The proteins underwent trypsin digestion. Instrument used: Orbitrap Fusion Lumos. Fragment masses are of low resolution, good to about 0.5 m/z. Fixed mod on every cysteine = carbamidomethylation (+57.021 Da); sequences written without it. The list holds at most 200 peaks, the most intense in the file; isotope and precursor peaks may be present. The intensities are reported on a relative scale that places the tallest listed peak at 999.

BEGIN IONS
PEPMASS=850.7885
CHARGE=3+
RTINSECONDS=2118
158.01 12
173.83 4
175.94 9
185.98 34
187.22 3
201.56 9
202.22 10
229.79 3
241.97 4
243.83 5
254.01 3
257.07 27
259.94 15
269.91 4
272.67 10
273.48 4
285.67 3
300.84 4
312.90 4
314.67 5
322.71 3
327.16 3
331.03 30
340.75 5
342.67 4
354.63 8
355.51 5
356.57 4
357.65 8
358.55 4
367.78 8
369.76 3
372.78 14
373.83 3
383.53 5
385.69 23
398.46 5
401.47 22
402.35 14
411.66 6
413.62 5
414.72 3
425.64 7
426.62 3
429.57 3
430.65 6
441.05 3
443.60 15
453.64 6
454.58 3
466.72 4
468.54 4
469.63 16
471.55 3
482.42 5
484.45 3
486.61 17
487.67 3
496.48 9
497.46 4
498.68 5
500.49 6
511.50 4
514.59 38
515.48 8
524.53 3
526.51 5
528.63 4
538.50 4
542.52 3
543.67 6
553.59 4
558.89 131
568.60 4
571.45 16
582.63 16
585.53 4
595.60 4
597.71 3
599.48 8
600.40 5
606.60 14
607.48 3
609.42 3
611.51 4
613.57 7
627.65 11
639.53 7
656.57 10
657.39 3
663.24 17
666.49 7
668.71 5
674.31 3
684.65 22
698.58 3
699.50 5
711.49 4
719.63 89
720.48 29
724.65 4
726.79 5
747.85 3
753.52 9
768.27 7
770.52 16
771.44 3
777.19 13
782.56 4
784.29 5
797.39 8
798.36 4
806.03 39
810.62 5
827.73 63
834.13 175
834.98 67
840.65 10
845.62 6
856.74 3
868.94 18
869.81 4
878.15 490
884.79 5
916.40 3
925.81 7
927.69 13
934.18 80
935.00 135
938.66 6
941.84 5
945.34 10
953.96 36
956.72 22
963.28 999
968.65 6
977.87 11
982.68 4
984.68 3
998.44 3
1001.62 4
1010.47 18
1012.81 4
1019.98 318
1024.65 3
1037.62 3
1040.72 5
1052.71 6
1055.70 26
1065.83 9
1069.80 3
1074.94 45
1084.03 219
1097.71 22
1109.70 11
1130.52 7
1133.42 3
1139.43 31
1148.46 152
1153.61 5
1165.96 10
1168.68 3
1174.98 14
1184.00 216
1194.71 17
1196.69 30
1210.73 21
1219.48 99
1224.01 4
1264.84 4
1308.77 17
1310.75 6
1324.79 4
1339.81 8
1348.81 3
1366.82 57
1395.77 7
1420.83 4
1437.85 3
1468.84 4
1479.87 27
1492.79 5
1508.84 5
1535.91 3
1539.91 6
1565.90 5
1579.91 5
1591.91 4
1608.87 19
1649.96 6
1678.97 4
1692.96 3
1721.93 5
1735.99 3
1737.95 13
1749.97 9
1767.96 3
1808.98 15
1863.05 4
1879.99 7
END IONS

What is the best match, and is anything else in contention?
IAAEELGLSGGDIIRVEGPDGAAIAR (prob. 99%)

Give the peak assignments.
mz,ion
385.69,y8++
719.63,y14++
834.13,y17++
934.18,y19++
956.72,y10
1055.70,y11
1084.03,y22++
1148.46,y23++
1184.00,y24++
1219.48,y25++

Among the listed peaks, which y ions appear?
y8, y10, y11, y14, y17, y19, y22, y23, y24 and y25.

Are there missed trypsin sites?
1 missed, following R15.